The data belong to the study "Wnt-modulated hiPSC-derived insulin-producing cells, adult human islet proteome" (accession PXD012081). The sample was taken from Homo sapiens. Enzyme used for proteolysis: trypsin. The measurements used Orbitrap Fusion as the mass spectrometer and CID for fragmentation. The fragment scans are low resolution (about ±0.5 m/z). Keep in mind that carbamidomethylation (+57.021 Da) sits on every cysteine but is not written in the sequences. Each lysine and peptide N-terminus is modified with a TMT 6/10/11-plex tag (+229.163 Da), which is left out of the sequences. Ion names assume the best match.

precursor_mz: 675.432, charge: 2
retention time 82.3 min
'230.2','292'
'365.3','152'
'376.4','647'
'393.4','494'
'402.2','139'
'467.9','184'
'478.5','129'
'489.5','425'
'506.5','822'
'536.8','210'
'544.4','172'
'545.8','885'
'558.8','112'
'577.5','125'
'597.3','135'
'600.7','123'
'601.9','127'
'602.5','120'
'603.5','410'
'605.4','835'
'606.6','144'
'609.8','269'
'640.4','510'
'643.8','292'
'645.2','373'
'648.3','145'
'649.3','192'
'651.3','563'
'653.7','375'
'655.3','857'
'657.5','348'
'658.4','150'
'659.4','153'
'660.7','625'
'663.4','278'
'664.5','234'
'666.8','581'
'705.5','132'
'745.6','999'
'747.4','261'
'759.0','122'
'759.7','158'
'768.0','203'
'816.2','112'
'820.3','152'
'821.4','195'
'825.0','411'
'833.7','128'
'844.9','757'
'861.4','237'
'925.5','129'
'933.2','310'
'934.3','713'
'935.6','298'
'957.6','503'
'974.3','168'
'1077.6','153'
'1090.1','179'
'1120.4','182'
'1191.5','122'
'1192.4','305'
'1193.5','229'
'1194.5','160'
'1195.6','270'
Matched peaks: 376.4 [y1 +K]; 489.5 [y2 +L]; 603.5 [y3 +N]; 745.6 [y5 +AA]; 844.9 [y6 +V]; 957.6 [y7 +L]; 393.4 [b1 +Y]; 506.5 [b2 +L]; 605.4 [b3 +V]; 747.4 [b5 +AA]; 365.3 [a1]; 478.5 [a2]; 577.5 [a3]; 666.8 [precursor-H2O^2]
Peptide call: YLVAANLK
Confidence: 0.98
Formula: C58[13C]8H110N12[15N]2O15
Theoretical neutral mass: 1348.8484 Da
Bonds covered: 6 of 7
Species: Homo sapiens
Neutral mass: 1348.849 Da
Order taken from the database: none